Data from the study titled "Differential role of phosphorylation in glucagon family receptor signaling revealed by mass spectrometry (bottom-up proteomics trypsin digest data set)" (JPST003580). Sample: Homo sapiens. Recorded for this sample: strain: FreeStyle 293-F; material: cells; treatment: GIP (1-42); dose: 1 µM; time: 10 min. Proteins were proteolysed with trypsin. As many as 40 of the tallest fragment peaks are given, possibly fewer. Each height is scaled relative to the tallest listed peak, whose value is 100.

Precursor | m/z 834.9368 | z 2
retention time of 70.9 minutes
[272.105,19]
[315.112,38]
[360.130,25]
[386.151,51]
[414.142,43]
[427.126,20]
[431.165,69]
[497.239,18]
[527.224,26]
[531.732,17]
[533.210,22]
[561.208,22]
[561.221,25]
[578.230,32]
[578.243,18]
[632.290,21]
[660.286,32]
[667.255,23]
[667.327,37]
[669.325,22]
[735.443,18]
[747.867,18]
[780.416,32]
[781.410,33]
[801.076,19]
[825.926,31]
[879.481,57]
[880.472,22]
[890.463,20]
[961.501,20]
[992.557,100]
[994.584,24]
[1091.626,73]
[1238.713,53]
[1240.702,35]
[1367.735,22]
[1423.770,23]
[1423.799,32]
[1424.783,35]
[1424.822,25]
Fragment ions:
y5 667.327
y6 +L 780.416
y7 +V 879.481
y8 +L 992.557
y9 +V 1091.626
y10 +F 1238.713
y13 +GGA 1423.770
b4 360.130
b5 +A 431.165
b6 +F 578.243
parent-H2O²⁺ 825.926
y13 isotope 1424.783
Possible identities:
* (+57.02)-GMGGAFVLVLYDEIK, speculative
* (+57.02)-GMGGAFVLVLYDELK, speculative
These differ only by I and L, which have the same mass.
Observed mass: 1667.859 Da